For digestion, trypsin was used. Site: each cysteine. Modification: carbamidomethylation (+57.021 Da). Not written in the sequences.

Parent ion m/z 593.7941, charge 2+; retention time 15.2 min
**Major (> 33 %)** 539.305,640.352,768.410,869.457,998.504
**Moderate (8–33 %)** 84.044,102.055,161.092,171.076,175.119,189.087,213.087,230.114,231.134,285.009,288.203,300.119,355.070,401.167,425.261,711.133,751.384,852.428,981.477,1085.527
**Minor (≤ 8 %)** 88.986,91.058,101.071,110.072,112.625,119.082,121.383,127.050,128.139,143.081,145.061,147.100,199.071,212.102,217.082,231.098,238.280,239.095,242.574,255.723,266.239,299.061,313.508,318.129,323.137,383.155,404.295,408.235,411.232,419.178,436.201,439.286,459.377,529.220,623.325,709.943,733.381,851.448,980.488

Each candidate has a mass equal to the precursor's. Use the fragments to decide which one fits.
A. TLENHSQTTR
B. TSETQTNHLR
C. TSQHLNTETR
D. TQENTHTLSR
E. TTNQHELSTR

B, sequence TSETQTNHLR. Totals of matched b and y ions: 2 for A, 12 for B, 5 for C, 3 for D and 2 for E.

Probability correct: 0.99
Identified fragments:
84.044,immonium E-H2O
101.071,immonium Q
102.055,immonium E
110.072,immonium H
161.092,a2
171.076,b2-H2O
175.119,y1
189.087,b2
199.071,int(SE-H2O)
212.102,int(TQ-H2O)
213.087,int(ET-H2O)
217.082,int(SE)
230.114,int(TQ)
231.098,int(ET)
288.203,y2
300.119,b3-H2O
318.129,b3
401.167,b4-H2O
408.235,y3-NH3
419.178,b4
425.261,y3
529.220,b5-H2O
539.305,y4
623.325,y5-NH3
640.352,y5
751.384,y6-NH3
768.410,y6
851.448,y7-H2O
852.428,y7-NH3
869.457,y7
980.488,y8-H2O
981.477,y8-NH3
998.504,y8
1085.527,y9